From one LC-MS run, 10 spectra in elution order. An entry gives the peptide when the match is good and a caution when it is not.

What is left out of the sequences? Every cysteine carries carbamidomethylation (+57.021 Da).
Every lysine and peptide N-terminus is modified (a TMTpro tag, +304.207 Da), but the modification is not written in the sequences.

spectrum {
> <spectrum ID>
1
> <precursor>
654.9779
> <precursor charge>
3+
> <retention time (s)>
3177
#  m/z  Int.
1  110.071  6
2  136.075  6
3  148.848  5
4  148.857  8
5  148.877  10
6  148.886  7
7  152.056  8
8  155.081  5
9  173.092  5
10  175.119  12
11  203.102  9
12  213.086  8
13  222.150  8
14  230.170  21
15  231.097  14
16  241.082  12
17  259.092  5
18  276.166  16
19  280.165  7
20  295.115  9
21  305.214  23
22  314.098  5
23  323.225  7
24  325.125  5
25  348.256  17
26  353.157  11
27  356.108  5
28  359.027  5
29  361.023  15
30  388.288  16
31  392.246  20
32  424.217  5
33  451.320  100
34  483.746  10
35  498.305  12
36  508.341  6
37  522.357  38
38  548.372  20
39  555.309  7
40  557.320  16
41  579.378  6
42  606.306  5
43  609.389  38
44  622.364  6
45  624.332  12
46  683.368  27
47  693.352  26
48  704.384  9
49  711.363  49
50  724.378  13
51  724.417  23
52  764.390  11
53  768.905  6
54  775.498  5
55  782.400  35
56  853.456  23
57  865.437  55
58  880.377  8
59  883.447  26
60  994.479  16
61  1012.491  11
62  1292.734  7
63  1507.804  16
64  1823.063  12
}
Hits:
  SYS[+79.9663]SATEEDSAK (confidence 75%)
  SYSS[+79.9663]ATEEDSAK (confidence 25%)
The doubt is over which residue is modified.
Labelled peaks (best match):
- 451.320: y1
- 522.357: y2
- 609.389: y3
- 724.417: y4
- 853.456: y5
- 392.246: b1
- 555.309: b2
- 880.377: b5
- 624.332: b3-H3PO4
- 711.363: b4-H3PO4
- 782.400: b5-H3PO4
- 883.447: b6-H3PO4
- 1012.491: b7-H3PO4
- 155.081: AT-H2O internal
- 173.092: AT internal
- 203.102: TE-CO internal
- 213.086: TE-H2O internal
- 231.097: TE internal
- 241.082: EE-H2O internal
- 259.092: EE internal
- 136.075: Y immonium
- 305.214: intact tag

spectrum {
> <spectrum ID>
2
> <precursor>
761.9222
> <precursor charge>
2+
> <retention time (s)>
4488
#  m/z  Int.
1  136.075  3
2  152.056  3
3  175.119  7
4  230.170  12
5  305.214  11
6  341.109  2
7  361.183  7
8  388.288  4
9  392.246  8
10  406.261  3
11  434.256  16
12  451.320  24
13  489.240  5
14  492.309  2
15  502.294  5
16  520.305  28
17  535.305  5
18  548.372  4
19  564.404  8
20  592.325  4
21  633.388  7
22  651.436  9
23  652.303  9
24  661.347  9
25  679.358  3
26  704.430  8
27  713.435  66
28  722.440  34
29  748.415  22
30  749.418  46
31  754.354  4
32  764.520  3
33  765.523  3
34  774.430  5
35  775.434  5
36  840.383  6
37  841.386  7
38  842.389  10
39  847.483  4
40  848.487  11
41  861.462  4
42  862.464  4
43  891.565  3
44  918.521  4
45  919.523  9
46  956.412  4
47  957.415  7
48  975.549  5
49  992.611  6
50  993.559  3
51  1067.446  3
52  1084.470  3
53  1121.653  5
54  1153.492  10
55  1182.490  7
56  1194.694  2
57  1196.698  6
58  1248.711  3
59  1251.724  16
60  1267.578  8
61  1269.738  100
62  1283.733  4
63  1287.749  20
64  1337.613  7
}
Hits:
  ETGS[+79.9663]LSLK (confidence 90%)
Elemental formula: C51[13C]14H114N11[15N]4O23P | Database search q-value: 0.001
Labelled peaks:
- 451.320: y1
- 564.404: y2
- 651.436: y3
- 764.520: y4
- 434.256: b1
- 535.305: b2
- 592.325: b3
- 661.347: b4-H3PO4
- 774.430: b5-H3PO4
- 861.462: b6-H3PO4
- 406.261: a1
- 305.214: intact tag

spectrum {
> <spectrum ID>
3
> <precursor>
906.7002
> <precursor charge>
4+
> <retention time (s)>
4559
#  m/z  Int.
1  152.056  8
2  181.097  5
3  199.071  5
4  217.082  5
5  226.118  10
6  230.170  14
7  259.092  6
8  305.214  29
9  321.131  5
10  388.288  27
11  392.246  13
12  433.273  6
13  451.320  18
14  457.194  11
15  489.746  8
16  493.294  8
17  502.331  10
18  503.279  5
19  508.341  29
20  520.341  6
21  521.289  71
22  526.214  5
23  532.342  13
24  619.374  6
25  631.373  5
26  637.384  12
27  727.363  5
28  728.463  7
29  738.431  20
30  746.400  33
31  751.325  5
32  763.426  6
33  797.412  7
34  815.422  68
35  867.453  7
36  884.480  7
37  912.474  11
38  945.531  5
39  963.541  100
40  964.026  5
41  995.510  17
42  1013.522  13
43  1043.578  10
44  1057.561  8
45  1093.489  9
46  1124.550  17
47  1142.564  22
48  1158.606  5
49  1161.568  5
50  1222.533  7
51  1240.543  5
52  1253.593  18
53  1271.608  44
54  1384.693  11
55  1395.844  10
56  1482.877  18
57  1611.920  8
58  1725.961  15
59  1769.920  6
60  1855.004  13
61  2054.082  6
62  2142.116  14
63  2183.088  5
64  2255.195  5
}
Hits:
  SEPQS[+79.9663]PTEELSEAENESKPQTEGK (confidence 99%)
Elemental formula: C131[13C]21H247N32[15N]6O60P | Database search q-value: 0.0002
Labelled peaks:
- 451.320: y1
- 508.341: y2
- 637.384: y3
- 738.431: y4
- 963.541: y6
- 1395.844: y7
- 1482.877: y8
- 1611.920: y9
- 1725.961: y10
- 1855.004: y11
- 2142.116: y14
- 2255.195: y15
- 392.246: b1
- 521.289: b2
- 746.400: b4
- 1240.543: b8
- 619.374: y3-H2O
- 945.531: y6-H2O
- 503.279: b2-H2O
- 815.422: b5-H3PO4
- 912.474: b6-H3PO4
- 1013.522: b7-H3PO4
- 1093.489: b7-H2O
- 1142.564: b8-H3PO4
- 1222.533: b8-H2O
- 1271.608: b9-H3PO4
- 1384.693: b10-H3PO4
- 493.294: a2
- 199.071: SE-H2O internal
- 217.082: SE internal
- 226.118: PQ internal
- 259.092: EE internal
- 457.194: PTEE internal
- 502.331: SK-H2O internal
- 520.341: SK internal
- 763.426: NESK internal
- 305.214: intact tag

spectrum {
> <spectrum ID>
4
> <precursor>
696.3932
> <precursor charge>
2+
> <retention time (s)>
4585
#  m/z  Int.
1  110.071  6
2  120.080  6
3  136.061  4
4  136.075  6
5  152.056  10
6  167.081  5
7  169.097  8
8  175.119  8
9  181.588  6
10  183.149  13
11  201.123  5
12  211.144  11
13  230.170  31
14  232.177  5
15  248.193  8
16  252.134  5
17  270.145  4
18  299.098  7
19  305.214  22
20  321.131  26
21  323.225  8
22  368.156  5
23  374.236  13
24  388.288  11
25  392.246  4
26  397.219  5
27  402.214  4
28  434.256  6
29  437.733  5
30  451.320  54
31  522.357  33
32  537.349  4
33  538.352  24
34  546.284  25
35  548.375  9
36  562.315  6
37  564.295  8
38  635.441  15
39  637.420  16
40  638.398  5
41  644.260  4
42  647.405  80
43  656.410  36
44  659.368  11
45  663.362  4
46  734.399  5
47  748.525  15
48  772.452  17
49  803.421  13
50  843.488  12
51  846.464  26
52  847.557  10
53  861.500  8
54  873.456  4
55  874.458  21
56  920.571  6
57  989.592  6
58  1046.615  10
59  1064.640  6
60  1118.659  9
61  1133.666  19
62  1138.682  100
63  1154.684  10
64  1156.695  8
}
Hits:
  S[+79.9663]GDILAK (confidence 99%)
Elemental formula: C46[13C]14H105N10[15N]4O20P | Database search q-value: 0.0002
Labelled peaks:
- 451.320: y1
- 522.357: y2
- 635.441: y3
- 748.525: y4
- 920.571: y6
- 644.260: b3
- 546.284: b3-H3PO4
- 659.368: b4-H3PO4
- 772.452: b5-H3PO4
- 843.488: b6-H3PO4
- 647.405: p-H3PO4²⁺
- 305.214: intact tag

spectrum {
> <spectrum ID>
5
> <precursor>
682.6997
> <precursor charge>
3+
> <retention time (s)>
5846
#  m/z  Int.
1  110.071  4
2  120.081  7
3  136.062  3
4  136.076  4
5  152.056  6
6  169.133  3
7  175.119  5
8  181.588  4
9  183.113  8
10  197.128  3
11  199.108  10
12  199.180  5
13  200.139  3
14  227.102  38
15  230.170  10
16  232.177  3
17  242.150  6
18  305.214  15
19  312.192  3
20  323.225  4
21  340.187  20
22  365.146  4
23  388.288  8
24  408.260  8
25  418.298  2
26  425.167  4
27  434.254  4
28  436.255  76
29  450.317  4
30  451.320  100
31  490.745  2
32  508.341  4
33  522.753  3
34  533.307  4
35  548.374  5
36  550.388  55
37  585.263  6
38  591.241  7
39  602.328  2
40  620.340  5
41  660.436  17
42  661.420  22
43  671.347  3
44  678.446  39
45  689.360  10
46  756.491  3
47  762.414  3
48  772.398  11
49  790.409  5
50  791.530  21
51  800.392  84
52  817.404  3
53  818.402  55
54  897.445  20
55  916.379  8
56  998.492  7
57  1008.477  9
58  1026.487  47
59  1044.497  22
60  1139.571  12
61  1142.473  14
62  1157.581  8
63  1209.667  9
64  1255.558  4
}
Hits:
  MPSS[+79.9663]EPELIQVK (confidence 95%)
Elemental formula: C75[13C]14H151N16[15N]4O29PS | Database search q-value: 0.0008
Labelled peaks:
- 451.320: y1
- 550.388: y2
- 678.446: y3
- 791.530: y4
- 436.255: b1
- 533.307: b2
- 620.340: b3
- 916.379: b5
- 1142.473: b7
- 1255.558: b8
- 660.436: y3-H2O
- 661.420: y3-NH3
- 602.328: b3-H2O
- 689.360: b4-H3PO4
- 818.402: b5-H3PO4
- 1044.497: b7-H3PO4
- 1157.581: b8-H3PO4
- 408.260: a1
- 199.108: EP-CO internal
- 227.102: EP internal
- 242.150: IQ internal
- 340.187: PEL internal
- 305.214: intact tag

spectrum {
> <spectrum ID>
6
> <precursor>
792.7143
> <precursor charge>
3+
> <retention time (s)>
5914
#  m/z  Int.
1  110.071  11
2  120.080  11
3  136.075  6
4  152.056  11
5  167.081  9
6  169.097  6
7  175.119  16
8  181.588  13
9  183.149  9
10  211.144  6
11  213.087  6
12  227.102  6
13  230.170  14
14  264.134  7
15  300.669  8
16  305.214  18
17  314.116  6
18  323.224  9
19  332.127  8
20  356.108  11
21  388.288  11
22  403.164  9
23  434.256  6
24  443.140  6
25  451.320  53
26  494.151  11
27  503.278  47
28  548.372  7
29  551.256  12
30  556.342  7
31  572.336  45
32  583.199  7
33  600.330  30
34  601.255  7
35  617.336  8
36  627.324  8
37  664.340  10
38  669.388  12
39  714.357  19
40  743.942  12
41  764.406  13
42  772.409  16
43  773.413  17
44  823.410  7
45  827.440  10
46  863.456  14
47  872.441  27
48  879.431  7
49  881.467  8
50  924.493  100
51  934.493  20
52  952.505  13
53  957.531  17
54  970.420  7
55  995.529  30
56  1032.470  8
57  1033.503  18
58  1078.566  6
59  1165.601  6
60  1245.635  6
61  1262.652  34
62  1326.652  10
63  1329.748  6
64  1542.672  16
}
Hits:
  ES[+79.9663]PPPSAPSM[+15.9949]APISFGFTR (confidence 99%)
Elemental formula: C97[13C]7H160N23[15N]2O34PS | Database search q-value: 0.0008
Labelled peaks:
- 175.119: y1
- 627.324: y5
- 714.357: y6
- 827.440: y7
- 924.493: y8
- 995.529: y9
- 1326.652: y12
- 434.256: b1
- 601.255: b2
- 1078.566: y10-CH4SO
- 1165.601: y11-CH4SO
- 1262.652: y12-CH4SO
- 879.431: y17-H2O²⁺
- 503.278: b2-H3PO4
- 600.330: b3-H3PO4
- 881.467: b6-H3PO4
- 952.505: b7-H3PO4
- 1032.470: b7-H2O
- 314.116: PSM[+15.9949]-H2O internal
- 332.127: PSM[+15.9949] internal
- 403.164: APSM[+15.9949] internal
- 120.080: F immonium
- 305.214: intact tag

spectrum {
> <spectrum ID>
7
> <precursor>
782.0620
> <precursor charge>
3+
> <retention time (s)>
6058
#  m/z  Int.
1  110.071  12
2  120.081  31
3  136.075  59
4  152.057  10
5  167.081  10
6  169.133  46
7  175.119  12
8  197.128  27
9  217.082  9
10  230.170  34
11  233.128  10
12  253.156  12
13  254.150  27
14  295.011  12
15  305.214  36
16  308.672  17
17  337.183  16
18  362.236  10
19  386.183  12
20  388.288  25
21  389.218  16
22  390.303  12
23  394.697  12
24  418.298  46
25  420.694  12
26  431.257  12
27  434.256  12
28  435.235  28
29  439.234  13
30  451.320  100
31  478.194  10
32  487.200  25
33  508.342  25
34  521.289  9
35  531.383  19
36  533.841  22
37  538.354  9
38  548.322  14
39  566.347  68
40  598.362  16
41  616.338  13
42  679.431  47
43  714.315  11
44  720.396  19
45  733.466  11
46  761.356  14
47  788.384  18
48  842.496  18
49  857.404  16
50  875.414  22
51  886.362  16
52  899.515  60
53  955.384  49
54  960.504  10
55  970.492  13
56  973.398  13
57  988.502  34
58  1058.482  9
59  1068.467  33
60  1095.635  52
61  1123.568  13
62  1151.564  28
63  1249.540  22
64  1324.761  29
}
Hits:
  GS[+79.9663]GQGDSLYPVGYLDK (confidence 99%)
Elemental formula: C89[13C]14H161N20[15N]4O35P | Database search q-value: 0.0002
Labelled peaks:
- 451.320: y1
- 566.347: y2
- 679.431: y3
- 842.496: y4
- 899.515: y5
- 1095.635: y7
- 548.322: y7²⁺
- 362.236: b1
- 714.315: b4
- 886.362: b6
- 973.398: b7
- 1249.540: b9
- 431.257: b2-H3PO4
- 616.338: b4-H3PO4
- 788.384: b6-H3PO4
- 875.414: b7-H3PO4
- 955.384: b7-H2O
- 988.502: b8-H3PO4
- 1068.467: b8-H2O
- 1151.564: b9-H3PO4
- 169.133: PV-CO internal
- 197.128: PV internal
- 254.150: PVG internal
- 136.075: Y immonium
- 305.214: intact tag

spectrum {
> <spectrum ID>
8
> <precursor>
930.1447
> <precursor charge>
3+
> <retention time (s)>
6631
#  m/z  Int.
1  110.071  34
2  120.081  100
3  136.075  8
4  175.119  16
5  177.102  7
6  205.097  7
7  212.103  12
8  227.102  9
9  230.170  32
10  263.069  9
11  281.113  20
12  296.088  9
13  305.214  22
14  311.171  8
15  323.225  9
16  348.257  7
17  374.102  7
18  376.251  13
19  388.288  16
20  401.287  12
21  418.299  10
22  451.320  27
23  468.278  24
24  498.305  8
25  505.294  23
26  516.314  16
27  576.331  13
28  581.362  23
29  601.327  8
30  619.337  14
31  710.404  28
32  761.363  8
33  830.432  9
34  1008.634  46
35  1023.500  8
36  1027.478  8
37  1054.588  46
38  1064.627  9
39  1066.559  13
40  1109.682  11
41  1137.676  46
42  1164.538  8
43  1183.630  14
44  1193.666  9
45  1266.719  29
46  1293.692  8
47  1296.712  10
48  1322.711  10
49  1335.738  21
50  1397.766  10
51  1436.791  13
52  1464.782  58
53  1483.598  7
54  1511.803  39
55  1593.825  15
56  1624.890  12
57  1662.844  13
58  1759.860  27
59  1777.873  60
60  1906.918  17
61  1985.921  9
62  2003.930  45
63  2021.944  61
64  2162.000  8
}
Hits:
  SSS[+79.9663]APNVHINTIEPVNIDDLIR (confidence 40%)
  SS[+79.9663]SAPNVHINTIEPVNIDDLIR (confidence 30%)
  S[+79.9663]SSAPNVHINTIEPVNIDDLIR (confidence 25%)
The doubt is over which residue is modified.
Labelled peaks (best match):
- 175.119: y1
- 401.287: y3
- 516.314: y4
- 1054.588: y9
- 1183.630: y10
- 1296.712: y11
- 1397.766: y12
- 1511.803: y13
- 1624.890: y14
- 1027.478: b7
- 1164.538: b8
- 498.305: y4-H2O
- 619.337: b4-H3PO4
- 830.432: b6-H3PO4
- 1066.559: b8-H3PO4
- 1293.692: b10-H3PO4
- 311.171: PNV internal
- 110.071: H immonium
- 305.214: intact tag

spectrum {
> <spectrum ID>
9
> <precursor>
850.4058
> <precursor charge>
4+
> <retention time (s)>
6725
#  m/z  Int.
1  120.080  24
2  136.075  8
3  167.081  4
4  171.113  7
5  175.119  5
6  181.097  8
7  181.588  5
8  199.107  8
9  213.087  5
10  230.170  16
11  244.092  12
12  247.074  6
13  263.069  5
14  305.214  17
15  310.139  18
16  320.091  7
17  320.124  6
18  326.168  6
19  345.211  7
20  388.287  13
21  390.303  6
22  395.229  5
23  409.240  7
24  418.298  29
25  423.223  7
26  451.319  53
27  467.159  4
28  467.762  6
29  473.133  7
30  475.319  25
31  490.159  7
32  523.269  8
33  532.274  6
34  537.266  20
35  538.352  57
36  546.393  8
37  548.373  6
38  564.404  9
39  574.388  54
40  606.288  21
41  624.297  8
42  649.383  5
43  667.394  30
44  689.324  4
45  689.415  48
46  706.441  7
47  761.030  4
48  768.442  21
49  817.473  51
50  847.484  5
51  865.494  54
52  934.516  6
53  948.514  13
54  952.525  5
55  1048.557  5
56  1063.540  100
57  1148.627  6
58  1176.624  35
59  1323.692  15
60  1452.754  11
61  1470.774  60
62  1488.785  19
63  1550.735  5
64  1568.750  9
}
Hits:
  LGVDQMDLFGDM[+15.9949]STPPDLNS[+79.9663]PTESK (confidence 95%)
Elemental formula: C130[13C]14H231N30[15N]4O53PS2
Labelled peaks:
- 451.319: y1
- 538.352: y2
- 667.394: y3
- 768.442: y4
- 865.494: y5
- 1568.750: y11
- 418.298: b1
- 475.319: b2
- 574.388: b3
- 689.415: b4
- 817.473: b5
- 948.514: b6
- 1063.540: b7
- 1176.624: b8
- 1323.692: b9
- 649.383: y3-H2O
- 847.484: y5-H2O
- 934.516: y6-H3PO4
- 467.762: y6-H3PO4²⁺
- 1048.557: y7-H3PO4
- 1470.774: y11-H3PO4
- 1550.735: y11-H2O
- 390.303: a1
- 546.393: a3
- 1148.627: a8
- 171.113: TP-CO internal
- 181.097: TP-H2O internal
- 199.107: TP internal
- 213.087: PD internal
- 244.092: DQ internal
- 247.074: MD internal
- 263.069: DM[+15.9949] internal
- 310.139: PPD internal
- 320.091: GDM[+15.9949] internal
- 320.124: FGD internal
- 423.223: PPDL internal
- 467.159: FGDM[+15.9949] internal
- 490.159: DQMD internal
- 537.266: PPDLN internal
- 120.080: F immonium
- 305.214: intact tag

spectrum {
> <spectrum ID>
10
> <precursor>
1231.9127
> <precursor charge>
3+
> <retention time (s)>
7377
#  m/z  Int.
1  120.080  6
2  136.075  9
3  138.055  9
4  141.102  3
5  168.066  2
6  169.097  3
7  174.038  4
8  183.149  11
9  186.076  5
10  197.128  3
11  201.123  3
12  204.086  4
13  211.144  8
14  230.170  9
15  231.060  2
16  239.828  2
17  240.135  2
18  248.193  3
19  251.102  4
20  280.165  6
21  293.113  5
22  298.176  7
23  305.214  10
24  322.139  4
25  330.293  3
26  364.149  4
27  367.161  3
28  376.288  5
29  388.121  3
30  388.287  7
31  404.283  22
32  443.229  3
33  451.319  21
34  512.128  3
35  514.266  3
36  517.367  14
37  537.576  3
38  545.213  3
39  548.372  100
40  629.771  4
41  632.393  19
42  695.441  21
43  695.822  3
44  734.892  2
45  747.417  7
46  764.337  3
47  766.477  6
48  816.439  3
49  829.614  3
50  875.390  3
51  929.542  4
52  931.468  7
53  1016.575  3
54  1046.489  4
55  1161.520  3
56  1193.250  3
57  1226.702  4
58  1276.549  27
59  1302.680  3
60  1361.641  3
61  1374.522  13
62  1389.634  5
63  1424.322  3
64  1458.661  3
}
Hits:
  VLDDS[+79.9663]DDDDLSSDAGSLYEAPLSYAFPK (confidence 99%)
Elemental formula: C147[13C]14H244N31[15N]4O61P | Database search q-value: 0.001
Labelled peaks:
- 451.319: y1
- 548.372: y2
- 695.441: y3
- 766.477: y4
- 929.542: y5
- 1016.575: y6
- 1226.702: y8
- 404.283: b1
- 517.367: b2
- 632.393: b3
- 747.417: b4
- 1374.522: b9
- 816.439: b5-H3PO4
- 931.468: b6-H3PO4
- 1046.489: b7-H3PO4
- 1161.520: b8-H3PO4
- 1276.549: b9-H3PO4
- 1389.634: b10-H3PO4
- 376.288: a1
- 141.102: AP-CO internal
- 169.097: AP internal
- 183.149: PL-CO internal
- 201.123: LS internal
- 211.144: PL internal
- 231.060: DD internal
- 251.102: SY internal
- 280.165: PLS-H2O internal
- 293.113: YE internal
- 298.176: PLS internal
- 322.139: SYA internal
- 364.149: YEA internal
- 120.080: F immonium
- 136.075: Y immonium
- 305.214: intact tag

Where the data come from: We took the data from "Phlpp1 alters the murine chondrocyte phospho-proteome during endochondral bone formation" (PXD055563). The sample was prepared from Mus musculus. Recorded for this sample: material: chondrocytes; extract: phosphopeptide enriched (Fe-NTA); fraction: 09. Proteolysis was carried out with trypsin. Instrument = Orbitrap Fusion Lumos.